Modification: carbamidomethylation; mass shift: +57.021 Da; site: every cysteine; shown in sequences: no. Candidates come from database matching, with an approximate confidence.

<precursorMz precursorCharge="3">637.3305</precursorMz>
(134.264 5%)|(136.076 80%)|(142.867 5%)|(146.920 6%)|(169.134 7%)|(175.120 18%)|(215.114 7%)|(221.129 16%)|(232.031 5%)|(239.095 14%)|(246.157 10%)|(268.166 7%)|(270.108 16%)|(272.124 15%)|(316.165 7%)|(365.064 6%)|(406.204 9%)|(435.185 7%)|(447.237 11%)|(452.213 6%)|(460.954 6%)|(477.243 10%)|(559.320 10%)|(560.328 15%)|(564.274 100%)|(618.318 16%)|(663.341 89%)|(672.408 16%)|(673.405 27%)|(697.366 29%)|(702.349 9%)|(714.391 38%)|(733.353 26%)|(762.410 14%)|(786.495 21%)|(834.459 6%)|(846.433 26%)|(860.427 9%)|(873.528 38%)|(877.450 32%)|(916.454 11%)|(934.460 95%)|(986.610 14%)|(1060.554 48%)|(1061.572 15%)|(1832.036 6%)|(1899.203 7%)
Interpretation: AK(+43.01)GFPVAYVGDVVGTGSSR
Match probability: 0.45
Not ruled out: (+43.01)-AKGFPVAYVGDVVGTGSSR, probability 0.45
Localization is not certain.
Organism: Pseudomonas aeruginosa
Neutral mass: 1908.970 Da
Assigned peaks (top candidate): 136.076 Imm-Y; 175.120 y(1); 215.114 b(4)-H2O++; 268.166 internal PVA; 272.124 internal VGD; 406.204 y(4); 435.185 internal YVGD; 447.237 b(4); 564.274 y(6); 663.341 y(7); 697.366 b(7)-NH3; 714.391 b(7); 762.410 y(8); 860.427 b(8)-NH3; 877.450 b(8); 916.454 y(10)-H2O; 934.460 y(10)

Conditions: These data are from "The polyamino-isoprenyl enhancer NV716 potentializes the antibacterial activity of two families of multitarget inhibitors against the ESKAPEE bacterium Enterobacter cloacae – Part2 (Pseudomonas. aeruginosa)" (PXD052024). The specimen is from Pseudomonas aeruginosa BWHPSA046. Experimental condition: strain: PAO1; material: total cell lysate; extract: streptavidin enrichment of desthiobiotin-clicked proteins. Digestion: trypsin. Instrument of acquisition: Q Exactive Plus. The peak lists were processed by MaxQuant, which moves fragments of known charge to their 1+ m/z.